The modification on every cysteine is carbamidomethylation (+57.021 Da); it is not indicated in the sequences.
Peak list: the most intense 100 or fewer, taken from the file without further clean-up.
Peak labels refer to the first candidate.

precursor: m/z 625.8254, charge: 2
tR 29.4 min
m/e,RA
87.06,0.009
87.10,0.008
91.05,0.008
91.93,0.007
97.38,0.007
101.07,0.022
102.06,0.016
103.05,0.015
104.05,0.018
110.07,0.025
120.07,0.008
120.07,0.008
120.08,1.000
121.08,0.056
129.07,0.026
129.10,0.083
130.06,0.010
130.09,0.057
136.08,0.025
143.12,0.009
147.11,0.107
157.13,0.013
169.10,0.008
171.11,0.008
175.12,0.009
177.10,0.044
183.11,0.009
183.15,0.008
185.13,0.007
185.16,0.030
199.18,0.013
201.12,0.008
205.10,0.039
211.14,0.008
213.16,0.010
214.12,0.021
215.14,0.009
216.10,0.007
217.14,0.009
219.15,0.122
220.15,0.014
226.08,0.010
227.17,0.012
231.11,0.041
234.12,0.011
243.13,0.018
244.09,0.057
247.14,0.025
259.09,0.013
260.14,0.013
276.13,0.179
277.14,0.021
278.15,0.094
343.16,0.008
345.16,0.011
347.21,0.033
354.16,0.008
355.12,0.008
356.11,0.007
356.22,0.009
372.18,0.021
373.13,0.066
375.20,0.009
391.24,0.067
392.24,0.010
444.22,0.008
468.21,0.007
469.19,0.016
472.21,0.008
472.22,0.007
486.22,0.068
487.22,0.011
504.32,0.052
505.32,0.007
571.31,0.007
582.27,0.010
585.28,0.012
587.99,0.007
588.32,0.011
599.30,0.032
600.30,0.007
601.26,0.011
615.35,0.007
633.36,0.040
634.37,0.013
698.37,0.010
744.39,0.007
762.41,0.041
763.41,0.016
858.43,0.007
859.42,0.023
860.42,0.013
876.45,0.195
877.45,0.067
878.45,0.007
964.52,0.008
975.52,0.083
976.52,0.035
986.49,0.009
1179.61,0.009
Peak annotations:
147.11,y1 +K
278.15,y2 +M
391.24,y3 +L
504.32,y4 +L
633.36,y5 +E
762.41,y6 +E
876.45,y7 +N
975.52,y8 +V
1179.61,y10 +GF
129.07,b2 +AG
276.13,b3 +F
375.20,b4 +V
129.10,y1-H2O
130.09,y1-NH3
260.14,y2-H2O
615.35,y5-H2O
744.39,y6-H2O
858.43,y7-H2O
859.42,y7-NH3
472.22,b5-NH3
601.26,b6-NH3
101.07,a2
347.21,a4
177.10,internal-GF-CO
199.18,internal-LL-CO
205.10,internal-GF
214.12,internal-VN
215.14,internal-EL-CO
216.10,internal-NE-CO
219.15,internal-FV-CO
226.08,internal-NE-H2O
227.17,internal-LL
243.13,internal-EL
244.09,internal-NE
247.14,internal-FV
259.09,internal-EE
343.16,internal-VNE
354.16,internal-EEL-H2O
355.12,internal-NEE-H2O
356.22,internal-ELL
372.18,internal-EEL
373.13,internal-NEE
472.21,internal-VNEE
486.22,internal-NEEL
87.06,Imm-N
102.06,Imm-E
104.05,Imm-M
120.08,Imm-F
121.08,Imm-F 13C
220.15,internal-FV-CO 13C
277.14,b3 13C
392.24,y3 13C
487.22,internal-NEEL 13C
505.32,y4 13C
634.37,y5 13C
763.41,y6 13C
860.42,y7-NH3 13C
877.45,y7 13C
878.45,y7 13C2
976.52,y8 13C
What it could be:
* AGFVNEELLMK - 99%
Monoisotopic mass: 1249.6377 Da
Error: -1.1 ppm
Matched intensity: 87%
Cleavages seen: 10 of 10
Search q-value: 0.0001
Source protein: Methenyltetrahydromethanopterin cyclohydrolase (mch, O26867)
Protein positions: 306-316
Precursor neutral mass: 1249.636 Da

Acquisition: Conditions of this sample: organism: SEM1b microbial consortium (Ruminiclostridium thermocellum, Coprothermobacter proteolyticus, Methanothermobacter thermautotrophicus and others); material: cells from culture; medium: spruce cellulose medium; time: 13 h. Protein digestion was performed with trypsin. The peptide ions were fragmented by HCD; the mass spectrometer was Q Exactive.